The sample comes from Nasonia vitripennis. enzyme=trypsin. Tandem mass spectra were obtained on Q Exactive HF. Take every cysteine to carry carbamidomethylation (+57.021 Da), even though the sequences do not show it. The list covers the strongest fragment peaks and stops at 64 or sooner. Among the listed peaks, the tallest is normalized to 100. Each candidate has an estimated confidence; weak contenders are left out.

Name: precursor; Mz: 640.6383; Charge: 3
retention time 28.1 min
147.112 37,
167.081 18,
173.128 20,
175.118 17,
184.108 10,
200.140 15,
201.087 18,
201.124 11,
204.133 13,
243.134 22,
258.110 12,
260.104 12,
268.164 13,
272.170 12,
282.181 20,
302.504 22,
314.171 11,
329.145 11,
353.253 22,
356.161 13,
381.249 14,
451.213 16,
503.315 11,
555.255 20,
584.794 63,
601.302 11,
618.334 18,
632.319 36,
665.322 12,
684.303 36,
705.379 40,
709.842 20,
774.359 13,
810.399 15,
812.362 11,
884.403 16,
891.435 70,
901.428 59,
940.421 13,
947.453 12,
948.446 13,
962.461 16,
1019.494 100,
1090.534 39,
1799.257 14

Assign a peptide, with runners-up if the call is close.
1) QMLEAEQAGAGESDEVKK [confident, 99%]

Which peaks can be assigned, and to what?
1019.494: y10; 891.435: y8; 705.379: y6; 1090.534: y11; 147.112: y1; 684.303: b6-18; 243.134: LE internal; 709.842: y14^2+; 555.255: b5-18; 618.334: y5; 201.087: EA internal; 962.461: y9; 940.421: b9-18; 774.359: y15^2+; 356.161: b3-17; 665.322: y13-18^2+; 260.104: b2; 329.145: AEQ internal; 812.362: b7-18; 314.171: LEA internal; 503.315: y4